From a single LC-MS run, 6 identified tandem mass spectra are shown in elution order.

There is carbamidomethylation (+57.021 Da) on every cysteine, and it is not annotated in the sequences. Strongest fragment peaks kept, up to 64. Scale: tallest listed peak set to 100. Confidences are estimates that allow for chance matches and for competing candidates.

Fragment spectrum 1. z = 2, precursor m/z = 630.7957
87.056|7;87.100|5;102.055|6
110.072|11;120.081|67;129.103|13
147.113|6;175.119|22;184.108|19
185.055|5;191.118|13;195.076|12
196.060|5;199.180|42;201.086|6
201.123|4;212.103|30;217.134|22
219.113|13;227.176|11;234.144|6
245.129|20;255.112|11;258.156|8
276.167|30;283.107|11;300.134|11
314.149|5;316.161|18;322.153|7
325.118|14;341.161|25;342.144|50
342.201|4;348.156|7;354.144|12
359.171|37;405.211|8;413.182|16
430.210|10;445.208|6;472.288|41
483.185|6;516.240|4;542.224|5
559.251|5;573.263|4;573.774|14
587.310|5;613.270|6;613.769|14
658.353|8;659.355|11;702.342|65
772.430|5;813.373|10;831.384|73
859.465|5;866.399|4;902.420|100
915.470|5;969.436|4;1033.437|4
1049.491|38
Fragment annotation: 87.056 a1 | 102.055 Imm-E | 120.081 Imm-F | 175.119 y1 | 184.108 a2 | 191.118 internal-FA-CO | 195.076 b2-NH3 | 201.086 internal-AE | 212.103 b2 | 217.134 internal-PF-CO | 219.113 internal-FA | 245.129 internal-PF | 258.156 y2-H2O | 276.167 y2 | 341.161 b3-H2O | 342.144 b3-NH3 | 348.156 internal-FAE | 359.171 b3 | 405.211 y3 | 413.182 b4-NH3 | 430.210 b4 | 445.208 internal-PFAE | 516.240 y4-H2O | 542.224 b5-NH3 | 559.251 b5 | 573.774 y10²⁺ | 702.342 y6 | 813.373 y7-H2O | 831.384 y7 | 902.420 y8 | 1049.491 y9
Hits: {"NPFAEAPEETR": 0.99}
PTMs: none | Protein match: Type II/IV secretion system ATPase, TadA family (MXAN_0759, Q1DE98)

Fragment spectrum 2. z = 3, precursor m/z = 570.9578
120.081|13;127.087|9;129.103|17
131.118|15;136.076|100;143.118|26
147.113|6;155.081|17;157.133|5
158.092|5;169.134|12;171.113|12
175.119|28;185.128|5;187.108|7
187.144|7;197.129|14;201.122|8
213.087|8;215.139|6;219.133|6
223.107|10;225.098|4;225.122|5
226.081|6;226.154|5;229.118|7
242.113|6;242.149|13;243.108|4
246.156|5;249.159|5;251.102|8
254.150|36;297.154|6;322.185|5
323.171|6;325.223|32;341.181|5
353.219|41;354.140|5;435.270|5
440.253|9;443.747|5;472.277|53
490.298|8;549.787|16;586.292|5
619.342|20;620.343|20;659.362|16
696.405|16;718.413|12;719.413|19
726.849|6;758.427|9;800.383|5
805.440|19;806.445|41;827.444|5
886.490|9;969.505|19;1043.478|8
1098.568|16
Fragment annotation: 120.081 Imm-F | 158.092 y1-NH3 | 175.119 y1 | 225.122 b2-NH3 | 242.149 b2 | 435.270 y3 | 443.747 y8²⁺ | 549.787 y10²⁺ | 659.362 y5 | 726.849 y13-NH3²⁺ | 758.427 y6 | 886.490 y8 | 1098.568 y10
Hits: {"LQQNEPDGAVSHFLR": 0.99}
PTMs: none | Protein match: Tetratricopeptide repeat protein (MXAN_6747, Q1CXK9)

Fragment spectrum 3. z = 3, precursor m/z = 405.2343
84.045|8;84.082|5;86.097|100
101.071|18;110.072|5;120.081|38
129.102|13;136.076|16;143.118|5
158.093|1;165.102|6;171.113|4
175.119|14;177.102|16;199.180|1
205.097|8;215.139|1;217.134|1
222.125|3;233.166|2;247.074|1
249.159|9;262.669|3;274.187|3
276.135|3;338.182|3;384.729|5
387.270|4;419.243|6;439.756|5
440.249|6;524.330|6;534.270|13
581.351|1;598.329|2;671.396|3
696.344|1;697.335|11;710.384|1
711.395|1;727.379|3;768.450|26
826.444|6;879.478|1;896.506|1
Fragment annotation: 84.045 Imm-Q-NH3 | 86.097 Imm-L/I | 101.071 Imm-Q | 110.072 Imm-H | 120.081 Imm-F | 143.118 a2 | 158.093 y1-NH3 | 171.113 b2 | 175.119 y1 | 177.102 internal-GF-CO | 205.097 internal-GF | 262.669 y4²⁺ | 274.187 y2 | 276.135 internal-FQ | 384.729 y6²⁺ | 387.270 y3 | 440.249 y7-NH3²⁺ | 524.330 y4 | 671.396 y5 | 768.450 y6 | 879.478 y7-NH3 | 896.506 y7
Hits: {"LGFQPFHLVR": 0.99}
PTMs: none | Protein match: histidine kinase (MXAN_4445, Q1D407)

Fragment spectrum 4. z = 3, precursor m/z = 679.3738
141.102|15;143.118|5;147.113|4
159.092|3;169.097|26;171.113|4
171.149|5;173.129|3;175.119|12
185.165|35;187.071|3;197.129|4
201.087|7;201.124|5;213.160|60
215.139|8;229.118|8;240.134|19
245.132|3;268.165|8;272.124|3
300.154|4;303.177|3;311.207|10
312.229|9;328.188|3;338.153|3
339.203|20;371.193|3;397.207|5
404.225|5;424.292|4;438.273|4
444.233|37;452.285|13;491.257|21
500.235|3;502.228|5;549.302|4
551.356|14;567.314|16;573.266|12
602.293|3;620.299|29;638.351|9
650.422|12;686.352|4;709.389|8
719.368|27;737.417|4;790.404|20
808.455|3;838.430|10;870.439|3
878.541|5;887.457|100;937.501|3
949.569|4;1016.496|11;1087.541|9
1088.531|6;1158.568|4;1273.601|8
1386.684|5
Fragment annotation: 141.102 internal-PA-CO | 143.118 internal-AV-CO | 169.097 internal-PA | 171.113 internal-AV | 175.119 y1 | 185.165 a2 | 187.071 internal-DA | 197.129 internal-VP | 201.087 internal-AE | 201.124 internal-LD-CO | 213.160 b2 | 229.118 internal-LD | 240.134 internal-PAA | 268.165 internal-VPA | 272.124 internal-AAE | 300.154 internal-LDA | 303.177 y2 | 312.229 b3 | 328.188 internal-VLD | 339.203 internal-VPAA | 371.193 internal-LDAA | 397.207 internal-EPAV | 404.225 y3 | 444.233 y8²⁺ | 452.285 internal-PAAVL | 491.257 y4 | 551.356 b6 | 567.314 internal-PAAVLD | 602.293 y5-H2O | 620.299 y5 | 650.422 b7 | 719.368 y6 | 790.404 y7 | 870.439 y8-NH3 | 878.541 b9 | 887.457 y8 | 949.569 b10 | 1016.496 y9 | 1087.541 y10 | 1158.568 y11 | 1273.601 y12 | 1386.684 y13
Hits: {"LVVPAAVLDAAEPAVESTQR": 0.99}
PTMs: none | Protein match: Flagellar motor switch protein FliM (MXAN_2445, Q1D9K8)

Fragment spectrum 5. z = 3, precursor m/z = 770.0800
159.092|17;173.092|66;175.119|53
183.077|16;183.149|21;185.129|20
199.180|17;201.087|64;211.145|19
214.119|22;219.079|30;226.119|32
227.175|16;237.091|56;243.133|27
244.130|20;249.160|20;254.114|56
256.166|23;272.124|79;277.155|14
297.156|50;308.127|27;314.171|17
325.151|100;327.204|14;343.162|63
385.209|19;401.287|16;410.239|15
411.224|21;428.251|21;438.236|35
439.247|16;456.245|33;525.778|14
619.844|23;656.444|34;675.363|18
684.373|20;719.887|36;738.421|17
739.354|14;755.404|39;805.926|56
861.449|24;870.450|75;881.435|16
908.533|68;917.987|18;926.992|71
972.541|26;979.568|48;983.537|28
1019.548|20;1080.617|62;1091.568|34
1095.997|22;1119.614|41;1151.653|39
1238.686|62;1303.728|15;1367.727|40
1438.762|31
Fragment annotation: 173.092 a2 | 175.119 y1 | 183.077 b2-H2O | 185.129 internal-AL | 199.180 internal-LL-CO | 201.087 b2 | 214.119 internal-AAA | 227.175 internal-LL | 243.133 internal-LE | 244.130 a3 | 254.114 b3-H2O | 256.166 internal-AAL | 272.124 b3 | 325.151 b4-H2O | 327.204 internal-AAAL | 343.162 b4 | 401.287 y3 | 428.251 a5 | 438.236 b5-H2O | 456.245 b5 | 619.844 y12²⁺ | 656.444 y6 | 675.363 y13-H2O²⁺ | 684.373 y13²⁺ | 719.887 y14²⁺ | 755.404 y15²⁺ | 805.926 y16²⁺ | 861.449 y17-H2O²⁺ | 870.450 b9 | 908.533 y8 | 917.987 y18-H2O²⁺ | 926.992 y18²⁺ | 979.568 y9 | 983.537 y19²⁺ | 1080.617 y10 | 1151.653 y11 | 1238.686 y12 | 1367.727 y13 | 1438.762 y14
Hits: {"EAAALLETAAESATAHDAALLLR": 0.99}
PTMs: none | Protein match: Tetratricopeptide repeat protein (MXAN_6419, Q1CYI0)

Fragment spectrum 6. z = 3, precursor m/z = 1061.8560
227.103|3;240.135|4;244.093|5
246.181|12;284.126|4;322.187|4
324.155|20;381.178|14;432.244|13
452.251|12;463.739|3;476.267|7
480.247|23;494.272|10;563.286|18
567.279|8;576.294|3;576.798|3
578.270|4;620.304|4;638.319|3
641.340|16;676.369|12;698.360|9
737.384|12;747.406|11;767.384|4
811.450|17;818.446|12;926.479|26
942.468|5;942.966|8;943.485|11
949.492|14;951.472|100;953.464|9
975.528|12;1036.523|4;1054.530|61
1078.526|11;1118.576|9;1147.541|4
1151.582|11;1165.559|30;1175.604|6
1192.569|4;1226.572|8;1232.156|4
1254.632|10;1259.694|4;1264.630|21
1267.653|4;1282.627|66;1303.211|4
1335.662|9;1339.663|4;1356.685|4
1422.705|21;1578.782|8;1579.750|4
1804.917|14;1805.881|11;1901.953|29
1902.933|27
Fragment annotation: 227.103 internal-PE | 244.093 internal-DQ | 246.181 y2 | 284.126 internal-PEG | 322.187 b3 | 324.155 internal-PPE | 381.178 internal-PPEG | 432.244 y4 | 463.739 b9²⁺ | 476.267 b5-H2O | 480.247 internal-PPEGV | 494.272 b5 | 563.286 y5 | 567.279 internal-PPEGVS | 576.294 b11²⁺ | 576.798 b11²⁺ 13C | 641.340 b6 | 676.369 y6 | 698.360 b7 | 747.406 y7 | 811.450 b8 | 818.446 y8 | 926.479 b9 | 942.468 y19-H2O²⁺ | 942.966 y19-NH3²⁺ | 949.492 y9 | 951.472 y19²⁺ | 1036.523 b10-H2O | 1054.530 b10 | 1078.526 y10 | 1147.541 y11-H2O | 1151.582 b11 | 1165.559 y11 | 1254.632 a12 | 1264.630 y12 | 1282.627 b12 | 1335.662 y13 | 1422.705 y14 | 1578.782 y16 | 1901.953 y19
Hits: {"ALHTAFGLDQPMPPEGVSAVSEMAALMGEKV": 0.99}
PTMs: none | Protein match: Aspartokinase (MXAN_3466, Q1D6R0)

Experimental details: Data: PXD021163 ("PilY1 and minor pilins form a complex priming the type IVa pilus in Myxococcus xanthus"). Taxonomy: Myxococcus xanthus DK 1622. Sample details: strain: DK1622 derivative. The digesting enzyme was trypsin. Instrument = Q Exactive.